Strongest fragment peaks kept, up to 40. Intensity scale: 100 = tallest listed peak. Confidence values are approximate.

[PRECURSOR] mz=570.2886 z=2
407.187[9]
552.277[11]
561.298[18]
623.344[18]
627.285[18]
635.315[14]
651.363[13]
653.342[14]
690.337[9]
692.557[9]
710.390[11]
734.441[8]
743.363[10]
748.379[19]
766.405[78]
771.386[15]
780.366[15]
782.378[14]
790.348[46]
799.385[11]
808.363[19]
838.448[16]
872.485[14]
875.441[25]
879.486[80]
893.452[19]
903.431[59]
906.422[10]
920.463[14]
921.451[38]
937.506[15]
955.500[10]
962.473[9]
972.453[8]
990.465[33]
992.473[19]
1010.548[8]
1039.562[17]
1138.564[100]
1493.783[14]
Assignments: y5 (651.36) | y6 +D (766.41) | y7 +I (879.49) | y8 +M (1010.55) | b6 (808.36) | b7 +L (921.45) | y6-H2O (748.38) | b5-H2O (627.29) | b6-H2O (790.35) | b7-H2O (903.43) | b8-H2O (990.47) | a6 (780.37) | a7 (893.45) | precursor-H2O(2+) (561.30)
Peptide: EMIDRYLSL 0.99
Modifications: none; Elemental formula: C50H82N12O16S; Theoretical neutral mass: 1138.5692 Da; Cleavages seen: 6 of 8; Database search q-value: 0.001; From protein: MAP kinase-activating death domain protein (MADD, Q8WXG6); Location: 1347-1355; Organism: Homo sapiens; Measured neutral mass: 1138.563 Da; Residues whose order the peaks leave open: R5-Y6, S8-L9

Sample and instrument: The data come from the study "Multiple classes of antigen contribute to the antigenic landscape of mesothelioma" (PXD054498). This one is from Homo sapiens. Recorded for this sample: material: pleural effusion cells; clinical group: epithelioid malignant pleural mesothelioma; extract: HLA class I peptides (W6/32 immunoprecipitation). The experiment did not involve protease digestion of the sample. The experiment used Bruker Daltonics timsTOF series as its mass spectrometer.